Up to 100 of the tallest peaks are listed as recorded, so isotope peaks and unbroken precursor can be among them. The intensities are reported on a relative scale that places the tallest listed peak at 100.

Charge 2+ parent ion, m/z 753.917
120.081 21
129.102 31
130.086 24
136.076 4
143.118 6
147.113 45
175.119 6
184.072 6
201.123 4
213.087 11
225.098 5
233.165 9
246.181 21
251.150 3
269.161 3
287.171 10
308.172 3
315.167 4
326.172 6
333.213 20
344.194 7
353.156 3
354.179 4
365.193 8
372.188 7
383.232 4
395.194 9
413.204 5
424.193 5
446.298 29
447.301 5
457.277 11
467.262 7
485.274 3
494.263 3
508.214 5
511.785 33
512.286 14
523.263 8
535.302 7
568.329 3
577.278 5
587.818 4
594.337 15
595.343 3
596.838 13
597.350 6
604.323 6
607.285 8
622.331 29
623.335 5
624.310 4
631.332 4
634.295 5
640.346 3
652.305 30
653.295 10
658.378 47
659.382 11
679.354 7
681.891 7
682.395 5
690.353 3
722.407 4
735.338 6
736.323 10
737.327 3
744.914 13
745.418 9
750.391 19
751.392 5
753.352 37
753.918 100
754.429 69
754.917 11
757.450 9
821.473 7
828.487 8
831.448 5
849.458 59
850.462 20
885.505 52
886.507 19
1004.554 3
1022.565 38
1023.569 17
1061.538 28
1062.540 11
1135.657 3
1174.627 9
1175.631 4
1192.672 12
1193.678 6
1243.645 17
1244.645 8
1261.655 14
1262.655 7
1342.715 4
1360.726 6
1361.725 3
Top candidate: GSGIGLHGAVPDLSVK
Match confidence: 99%
Chemical formula: C66H111N19O21; Bonds covered: 12 of 15; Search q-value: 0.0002; Measured neutral mass: 1505.819 Da
Peak labels:
- 147.113: y1
- 246.181: y2
- 333.213: y3
- 446.298: y4
- 658.378: y6
- 757.450: y7
- 828.487: y8
- 885.505: y9
- 1022.565: y10
- 511.785: y10^2+
- 1135.657: y11
- 568.329: y11^2+
- 1192.672: y12
- 596.838: y12^2+
- 681.891: y14^2+
- 315.167: b4
- 372.188: b5
- 485.274: b6
- 622.331: b7
- 679.354: b8
- 750.391: b9
- 849.458: b10
- 1061.538: b12
- 1174.627: b13
- 587.818: b13^2+
- 1261.655: b14
- 631.332: b14^2+
- 1360.726: b15
- 129.102: y1-H2O
- 130.086: y1-NH3
- 1004.554: y10-H2O
- 184.072: b3-H2O
- 354.179: b5-H2O
- 467.262: b6-H2O
- 604.323: b7-H2O
- 831.448: b10-H2O
- 1243.645: b14-H2O
- 1342.715: b15-H2O
- 287.171: a4
- 344.194: a5
- 457.277: a6
- 594.337: a7
- 744.914: precursor-H2O^2+
- 753.918: precursor^2+
- 201.123: LS internal
- 213.087: PD internal
- 251.150: LH internal
- 308.172: GLH internal
- 326.172: PDL internal
- 365.193: GLHG internal
- 413.204: PDLS internal
- 447.301: y4 iso1
- 512.286: y10^2+ iso1
- 595.343: a7 iso1
- 623.335: b7 iso1
- 659.382: y6 iso1
- 682.395: y14^2+ iso1
- 745.418: precursor-H2O^2+ iso1
- 751.392: b9 iso1
- 850.462: b10 iso1
- 886.507: y9 iso1
- 1023.569: y10 iso1
- 1062.540: b12 iso1
- 1175.631: b13 iso1
- 1193.678: y12 iso1
- 1244.645: b14-H2O iso1
- 1262.655: b14 iso1
- 1361.725: b15 iso1

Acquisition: Conditions of this sample: strain: H9c2. Digested with trypsin. Frag. method: HCD.